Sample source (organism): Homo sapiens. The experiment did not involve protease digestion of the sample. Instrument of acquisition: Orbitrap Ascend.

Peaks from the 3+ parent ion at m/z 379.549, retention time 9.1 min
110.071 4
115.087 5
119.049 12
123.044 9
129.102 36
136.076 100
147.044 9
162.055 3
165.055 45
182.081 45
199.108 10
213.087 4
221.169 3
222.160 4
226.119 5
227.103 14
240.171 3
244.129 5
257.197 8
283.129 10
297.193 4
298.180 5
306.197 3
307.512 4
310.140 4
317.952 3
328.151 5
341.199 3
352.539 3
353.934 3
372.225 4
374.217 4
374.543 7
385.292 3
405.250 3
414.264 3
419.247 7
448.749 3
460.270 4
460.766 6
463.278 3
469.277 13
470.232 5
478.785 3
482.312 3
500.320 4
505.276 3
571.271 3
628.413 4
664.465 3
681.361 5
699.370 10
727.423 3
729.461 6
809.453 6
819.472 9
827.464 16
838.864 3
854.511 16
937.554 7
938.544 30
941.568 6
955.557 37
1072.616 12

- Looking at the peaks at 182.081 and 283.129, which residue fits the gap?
  Spacing 101.048 -> threonine (T), residue mass 101.048.

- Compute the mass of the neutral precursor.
  It comes to 1135.625 Da, via (m/z − 1.00728) × 3.

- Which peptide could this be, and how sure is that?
  - KKKKDPETY	near certain

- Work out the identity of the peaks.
  b2^2 (129.102); Imm-Y (136.076); y1 (182.081); int. PE-28 (199.108); int. DP (213.087); int. PE (227.103); b2-17 (240.171); int. KD (244.129); b2 (257.197); y2 (283.129); b5-17^2 (306.197); int. PET-18 (310.140); int. PET (328.151); int. KKD (372.225); b3 (385.292); b7-17^2 (419.247); b8-18^2 (469.277); int. KKKD (500.320); b5 (628.413); b7 (854.511); b8-18 (937.554); b8 (955.557)

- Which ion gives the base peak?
  At m/z 136.076 the ion is Imm-Y, which denotes the immonium ion of tyrosine.

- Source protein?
  DNA-directed RNA polymerase I subunit RPA43 (POLR1F, Q3B726), residues 230 to 238.

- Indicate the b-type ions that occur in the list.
  b2, b3, b5, b7 and b8.